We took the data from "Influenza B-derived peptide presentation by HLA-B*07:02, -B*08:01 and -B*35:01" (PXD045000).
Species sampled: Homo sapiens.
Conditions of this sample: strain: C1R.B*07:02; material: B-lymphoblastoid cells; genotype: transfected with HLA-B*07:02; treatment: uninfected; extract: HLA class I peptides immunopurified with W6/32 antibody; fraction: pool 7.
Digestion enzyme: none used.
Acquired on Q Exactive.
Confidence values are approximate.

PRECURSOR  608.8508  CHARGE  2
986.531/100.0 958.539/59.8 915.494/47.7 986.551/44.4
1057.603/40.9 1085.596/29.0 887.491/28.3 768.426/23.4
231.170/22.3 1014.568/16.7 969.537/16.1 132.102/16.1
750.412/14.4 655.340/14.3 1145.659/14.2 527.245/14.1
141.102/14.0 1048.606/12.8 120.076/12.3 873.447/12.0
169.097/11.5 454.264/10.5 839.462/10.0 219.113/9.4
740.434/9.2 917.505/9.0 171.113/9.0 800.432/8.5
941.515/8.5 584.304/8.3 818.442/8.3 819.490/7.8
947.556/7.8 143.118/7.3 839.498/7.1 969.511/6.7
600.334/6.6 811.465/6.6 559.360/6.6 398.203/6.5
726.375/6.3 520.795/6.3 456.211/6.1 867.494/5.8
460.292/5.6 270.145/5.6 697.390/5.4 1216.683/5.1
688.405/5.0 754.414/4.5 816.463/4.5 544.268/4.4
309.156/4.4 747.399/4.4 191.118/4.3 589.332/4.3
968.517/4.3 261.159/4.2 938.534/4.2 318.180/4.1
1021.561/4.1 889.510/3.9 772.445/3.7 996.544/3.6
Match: APTQEKIFAVL - 99%
Mods: none; Molecular formula: C57H93N13O16; Theoretical neutral mass: 1215.6863 Da; Precursor error: +0.6 ppm; Matched intensity: 66%; Backbone bonds with an ion: 10 of 10; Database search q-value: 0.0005; Protein's organism: Homo sapiens; Stretches of unproven order: none
Peak identities:
- y1, 132.10
- a2, 141.10
- int(AV-CO), 143.12
- b2, 169.10
- int(AV), 171.11
- int(FA-CO), 191.12
- int(FA), 219.11
- y2, 231.17
- int(IF), 261.16
- b3, 270.15
- int(FAV), 318.18
- b4, 398.20
- int(PTQE), 456.21
- int(KIFA), 460.29
- b5, 527.25
- int(PTQEK), 584.30
- p-NH3++, 600.33
- b6, 655.34
- int(PTQEKI), 697.39
- a7, 740.43
- b7-H2O, 750.41
- b7, 768.43
- y7, 819.49
- b8, 915.49
- y8, 947.56
- a9, 958.54
- b9-H2O, 968.52
- b9-NH3, 969.51
- b9, 986.53
- y9, 1048.61
- a10, 1057.60
- b10, 1085.60
- y10, 1145.66